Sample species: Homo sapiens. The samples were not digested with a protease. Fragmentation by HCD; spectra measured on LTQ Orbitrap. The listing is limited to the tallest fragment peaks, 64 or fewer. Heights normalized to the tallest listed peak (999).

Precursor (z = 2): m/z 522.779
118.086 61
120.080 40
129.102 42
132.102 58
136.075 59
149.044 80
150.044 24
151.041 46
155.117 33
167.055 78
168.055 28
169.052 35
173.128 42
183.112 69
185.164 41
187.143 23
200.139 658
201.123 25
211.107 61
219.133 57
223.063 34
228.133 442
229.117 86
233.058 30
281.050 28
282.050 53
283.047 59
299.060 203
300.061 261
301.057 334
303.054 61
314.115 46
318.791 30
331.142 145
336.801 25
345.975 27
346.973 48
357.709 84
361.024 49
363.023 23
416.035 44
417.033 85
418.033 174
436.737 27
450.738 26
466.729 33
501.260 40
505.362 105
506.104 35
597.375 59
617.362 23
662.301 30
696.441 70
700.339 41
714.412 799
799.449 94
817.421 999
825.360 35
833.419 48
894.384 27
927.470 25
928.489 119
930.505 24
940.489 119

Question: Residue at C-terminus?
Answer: The residue is valine (V).

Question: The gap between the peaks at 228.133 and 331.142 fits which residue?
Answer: Here the gap is 103.009, a match for cysteine (C) with its residue mass of 103.009.

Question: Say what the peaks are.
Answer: 118.086: y(1), 617.362: y(5), 714.412: y(6), 357.709: y(6)++, 817.421: y(7), 930.505: y(8), 228.133: b(2), 331.142: b(3), 927.470: b(8), 229.117: y(2)-H2O, 211.107: b(2)-NH3, 314.115: b(3)-NH3, 200.139: a(2)

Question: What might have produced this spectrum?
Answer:
1. NLCPTRIEV (confident)

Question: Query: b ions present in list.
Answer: b2, b3 and b8.